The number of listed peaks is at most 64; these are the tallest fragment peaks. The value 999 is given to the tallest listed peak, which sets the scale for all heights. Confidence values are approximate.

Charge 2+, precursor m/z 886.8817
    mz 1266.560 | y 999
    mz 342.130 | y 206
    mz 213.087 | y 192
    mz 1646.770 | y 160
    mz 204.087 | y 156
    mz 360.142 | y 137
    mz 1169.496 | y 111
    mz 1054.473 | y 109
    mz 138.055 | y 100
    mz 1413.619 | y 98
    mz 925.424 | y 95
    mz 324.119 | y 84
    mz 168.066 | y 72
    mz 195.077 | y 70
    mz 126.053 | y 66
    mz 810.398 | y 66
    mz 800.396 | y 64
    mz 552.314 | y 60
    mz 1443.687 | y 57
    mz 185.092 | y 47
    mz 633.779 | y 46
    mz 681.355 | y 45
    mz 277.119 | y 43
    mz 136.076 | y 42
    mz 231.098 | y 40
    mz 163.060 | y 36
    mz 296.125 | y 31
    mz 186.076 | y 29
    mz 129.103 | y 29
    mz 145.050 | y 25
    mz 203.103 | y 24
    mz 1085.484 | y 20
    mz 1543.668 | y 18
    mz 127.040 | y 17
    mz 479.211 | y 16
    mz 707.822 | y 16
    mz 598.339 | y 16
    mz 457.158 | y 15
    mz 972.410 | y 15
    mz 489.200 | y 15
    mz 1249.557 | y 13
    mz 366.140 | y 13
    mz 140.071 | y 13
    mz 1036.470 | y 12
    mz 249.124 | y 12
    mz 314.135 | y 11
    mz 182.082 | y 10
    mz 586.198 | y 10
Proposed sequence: ETEFPDEDEETRLY, probability 99%
Chemical formula: C76H109N17O32 | Mass error: +3.6 ppm | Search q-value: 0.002 | Organism: Homo sapiens | Order not fixed by the main ion series: E1-T2, T11-L13
Interpreted peaks: 182.082 -> y1, 552.314 -> y4, 681.355 -> y5, 810.398 -> y6, 925.424 -> y7, 1054.473 -> y8, 1169.496 -> y9, 1266.560 -> y10, 633.779 -> y10(2+), 1413.619 -> y11, 231.098 -> b2, 360.142 -> b3, 1036.470 -> y8-18, 213.087 -> b2-18, 342.130 -> b3-18, 489.200 -> b4-18, 203.103 -> a2, 249.124 -> EF-28 internal, 277.119 -> EF internal, 457.158 -> PDED internal, 586.198 -> PDEDE internal, 136.076 -> immonium Y

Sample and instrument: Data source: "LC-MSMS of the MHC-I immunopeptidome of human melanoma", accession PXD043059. Taxon: Homo sapiens. The peptides went into the measurement without being digested by a protease. Acquisition instrument: orbitrap.